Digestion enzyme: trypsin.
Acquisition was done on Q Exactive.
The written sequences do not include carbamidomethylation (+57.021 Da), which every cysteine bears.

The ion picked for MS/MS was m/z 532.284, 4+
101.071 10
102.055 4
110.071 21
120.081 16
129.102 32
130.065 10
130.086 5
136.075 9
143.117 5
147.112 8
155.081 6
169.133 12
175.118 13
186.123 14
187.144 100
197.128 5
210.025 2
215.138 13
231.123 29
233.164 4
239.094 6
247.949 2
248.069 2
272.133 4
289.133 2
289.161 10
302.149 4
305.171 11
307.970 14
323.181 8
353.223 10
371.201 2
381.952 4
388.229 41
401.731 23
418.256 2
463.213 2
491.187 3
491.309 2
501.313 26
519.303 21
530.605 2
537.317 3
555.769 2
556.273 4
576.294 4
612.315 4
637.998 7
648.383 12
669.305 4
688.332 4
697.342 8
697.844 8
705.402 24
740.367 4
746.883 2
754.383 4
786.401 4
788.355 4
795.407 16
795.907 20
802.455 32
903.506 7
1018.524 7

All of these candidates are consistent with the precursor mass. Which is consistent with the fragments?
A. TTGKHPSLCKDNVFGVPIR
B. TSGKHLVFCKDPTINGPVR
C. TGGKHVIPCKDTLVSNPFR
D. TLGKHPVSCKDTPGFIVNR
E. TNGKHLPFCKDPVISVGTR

The peptide is TLGKHPVSCKDTPGFIVNR (D).

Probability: 99%
Marked peaks: 110.071 = immonium H; 120.081 = immonium F; 155.081 = internal PG; 175.118 = y(1); 186.123 = internal GK; 187.144 = a(2); 197.128 = b(2)-H2O; 215.138 = b(2); 248.069 = internal SC; 272.133 = y(2)-NH3; 289.133 = internal CK; 289.161 = y(2); 302.149 = internal PGF; 323.181 = internal GKH; 371.201 = y(3)-NH3; 388.229 = y(3); 401.731 = y(7)++; 491.187 = internal SCKD; 501.313 = y(4); 519.303 = b(5)-H2O; 530.605 = y(14)+++; 537.317 = b(5); 576.294 = y(15)+++; 612.315 = b(11)++; 637.998 = y(17)+++; 648.383 = y(5); 697.342 = y(12)++; 697.844 = y(12)++ 13C; 705.402 = y(6); 746.883 = y(13)++; 786.401 = y(14)-H2O++; 795.407 = y(14)++; 795.907 = y(14)++ 13C; 802.455 = y(7); 903.506 = y(8); 1018.524 = y(9)